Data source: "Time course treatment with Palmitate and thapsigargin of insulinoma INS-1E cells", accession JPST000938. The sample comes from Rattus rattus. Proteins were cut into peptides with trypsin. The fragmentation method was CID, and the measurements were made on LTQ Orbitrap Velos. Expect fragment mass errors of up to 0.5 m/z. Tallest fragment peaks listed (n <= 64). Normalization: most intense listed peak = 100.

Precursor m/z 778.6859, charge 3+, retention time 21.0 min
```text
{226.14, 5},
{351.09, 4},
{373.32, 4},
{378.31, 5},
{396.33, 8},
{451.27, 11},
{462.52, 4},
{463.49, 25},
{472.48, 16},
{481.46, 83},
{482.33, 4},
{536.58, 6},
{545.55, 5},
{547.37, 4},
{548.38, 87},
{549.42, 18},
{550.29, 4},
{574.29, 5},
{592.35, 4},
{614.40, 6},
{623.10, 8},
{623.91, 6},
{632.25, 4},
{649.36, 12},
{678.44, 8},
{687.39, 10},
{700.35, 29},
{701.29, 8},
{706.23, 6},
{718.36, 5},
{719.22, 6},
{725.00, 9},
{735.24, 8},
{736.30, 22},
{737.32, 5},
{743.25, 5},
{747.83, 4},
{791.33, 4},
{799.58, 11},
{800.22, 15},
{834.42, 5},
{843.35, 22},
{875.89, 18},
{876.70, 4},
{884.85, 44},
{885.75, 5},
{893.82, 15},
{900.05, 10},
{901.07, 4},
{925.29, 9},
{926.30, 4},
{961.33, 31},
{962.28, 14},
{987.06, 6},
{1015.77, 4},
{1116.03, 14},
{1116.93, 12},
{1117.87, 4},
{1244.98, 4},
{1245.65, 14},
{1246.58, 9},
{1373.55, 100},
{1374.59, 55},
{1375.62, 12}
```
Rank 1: [+42.0106]-M[+15.9949]ENSHNESEEQPQSTPK[+304.2054]
Confidence: 99%
Lower-ranked matches: nothing close
Modified residues: acetylation on the N-terminus, oxidation on M1 and an iTRAQ 8-plex tag on K17; Elemental formula: C87[13C]7H148N27[15N]O39S; Bond coverage: 6 of 16; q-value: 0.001; From protein: Transcription elongation factor A protein-like 1 (Tceal1, Q5PPP3); Precursor neutral mass: 2333.036 Da; Residues the ladder does not order: M1-E10, P12-Q13
Peak labels:
```text
{226.14, 5} [y1^2+],
{351.09, 4} [none],
{373.32, 4} [none],
{378.31, 5} [none],
{396.33, 8} [none],
{451.27, 11} [y1],
{462.52, 4} [none],
{463.49, 25} [none],
{472.48, 16} [none],
{481.46, 83} [y6^2+],
{482.33, 4} [none],
{536.58, 6} [none],
{545.55, 5} [y7^2+],
{547.37, 4} [none],
{548.38, 87} [y2],
{549.42, 18} [y2 isotope],
{550.29, 4} [none],
{574.29, 5} [none],
{592.35, 4} [none],
{614.40, 6} [none],
{623.10, 8} [b10^2+],
{623.91, 6} [none],
{632.25, 4} [y3-NH3],
{649.36, 12} [y3],
{678.44, 8} [none],
{687.39, 10} [b11^2+],
{700.35, 29} [none],
{701.29, 8} [none],
{706.23, 6} [none],
{718.36, 5} [none],
{719.22, 6} [none],
{725.00, 9} [none],
{735.24, 8} [none],
{736.30, 22} [y4],
{737.32, 5} [y4 isotope],
{743.25, 5} [a6],
{747.83, 4} [none],
{791.33, 4} [none],
{799.58, 11} [none],
{800.22, 15} [b13^2+],
{834.42, 5} [b14-H2O^2+],
{843.35, 22} [b14^2+],
{875.89, 18} [none],
{876.70, 4} [none],
{884.85, 44} [b15-H2O^2+],
{885.75, 5} [none],
{893.82, 15} [b15^2+],
{900.05, 10} [none],
{901.07, 4} [none],
{925.29, 9} [none],
{926.30, 4} [none],
{961.33, 31} [y6],
{962.28, 14} [y6 isotope],
{987.06, 6} [none],
{1015.77, 4} [none],
{1116.03, 14} [none],
{1116.93, 12} [none],
{1117.87, 4} [none],
{1244.98, 4} [none],
{1245.65, 14} [none],
{1246.58, 9} [none],
{1373.55, 100} [b11],
{1374.59, 55} [b11 isotope],
{1375.62, 12} [none]
```